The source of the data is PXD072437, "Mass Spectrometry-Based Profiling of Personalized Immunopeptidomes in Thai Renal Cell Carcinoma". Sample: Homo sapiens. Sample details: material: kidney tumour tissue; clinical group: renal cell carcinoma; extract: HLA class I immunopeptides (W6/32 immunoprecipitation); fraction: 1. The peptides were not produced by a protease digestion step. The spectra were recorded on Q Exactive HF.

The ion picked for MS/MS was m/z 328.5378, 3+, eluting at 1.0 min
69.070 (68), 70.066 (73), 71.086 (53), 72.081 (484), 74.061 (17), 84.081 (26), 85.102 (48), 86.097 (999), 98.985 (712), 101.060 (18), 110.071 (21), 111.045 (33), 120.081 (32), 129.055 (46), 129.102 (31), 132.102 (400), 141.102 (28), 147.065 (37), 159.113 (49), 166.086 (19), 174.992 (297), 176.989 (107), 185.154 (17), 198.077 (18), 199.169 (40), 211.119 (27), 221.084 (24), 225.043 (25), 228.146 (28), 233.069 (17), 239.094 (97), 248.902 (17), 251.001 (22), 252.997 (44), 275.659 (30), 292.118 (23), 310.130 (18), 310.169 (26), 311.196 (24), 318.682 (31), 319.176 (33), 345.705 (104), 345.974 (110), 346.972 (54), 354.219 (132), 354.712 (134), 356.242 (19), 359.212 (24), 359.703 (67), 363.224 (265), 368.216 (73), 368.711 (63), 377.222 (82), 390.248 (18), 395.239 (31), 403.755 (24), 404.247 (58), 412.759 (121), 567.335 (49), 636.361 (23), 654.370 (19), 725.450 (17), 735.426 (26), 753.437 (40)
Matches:
1) ARKPNSVVI (very strong)
Modified residues: none | Explained intensity: 44% | Backbone bonds with an ion: 6 of 8 | Species: Homo sapiens
Assigned peaks:
y1 132.102
b2 228.146
b3 356.242
b5 567.335
b6 654.370
b7 753.437
b7++ 377.222
b2-NH3 211.119
b5-NH3++ 275.659
b6-H2O 636.361
b6-H2O++ 318.682
b6-NH3++ 319.176
b7-H2O 735.426
b7-H2O++ 368.216
b7-NH3++ 368.711
imm P 70.066
imm V 72.081
imm K-NH3 84.081
imm L/I 86.097